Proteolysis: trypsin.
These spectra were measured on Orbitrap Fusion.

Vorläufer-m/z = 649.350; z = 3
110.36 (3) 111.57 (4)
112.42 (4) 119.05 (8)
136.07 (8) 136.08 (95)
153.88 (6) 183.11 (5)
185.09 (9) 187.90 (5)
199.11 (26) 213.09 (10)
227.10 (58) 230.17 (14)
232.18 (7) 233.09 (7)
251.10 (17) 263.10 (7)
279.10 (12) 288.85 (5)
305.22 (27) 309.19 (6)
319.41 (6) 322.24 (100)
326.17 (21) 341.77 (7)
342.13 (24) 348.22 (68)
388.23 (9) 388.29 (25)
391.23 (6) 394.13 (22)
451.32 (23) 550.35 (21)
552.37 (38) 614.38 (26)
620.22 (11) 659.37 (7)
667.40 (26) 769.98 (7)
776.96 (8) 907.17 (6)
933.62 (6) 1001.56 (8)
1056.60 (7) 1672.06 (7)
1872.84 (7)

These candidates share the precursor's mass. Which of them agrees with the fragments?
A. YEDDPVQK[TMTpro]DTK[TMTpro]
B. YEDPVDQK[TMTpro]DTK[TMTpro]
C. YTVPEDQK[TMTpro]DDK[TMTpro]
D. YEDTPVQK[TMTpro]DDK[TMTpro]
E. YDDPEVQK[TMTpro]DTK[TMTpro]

(E)
Looking at matched b and y ions, we get 6 for A, 5 for B, 1 for C, 1 for D and 9 for E.

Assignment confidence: 0.99
Assigned peaks: imm(Y) 136.08, a2 251.10, b2 279.10, whole tag 305.22, int(PEV) 326.17, int(DPE) 342.13, b3 394.13, y1 451.32, y4²⁺ 550.35, y2 552.37, y5²⁺ 614.38, b5 620.22, y3 667.40, y8²⁺ 776.96, int(PEVQK[TMTpro]D) 1001.56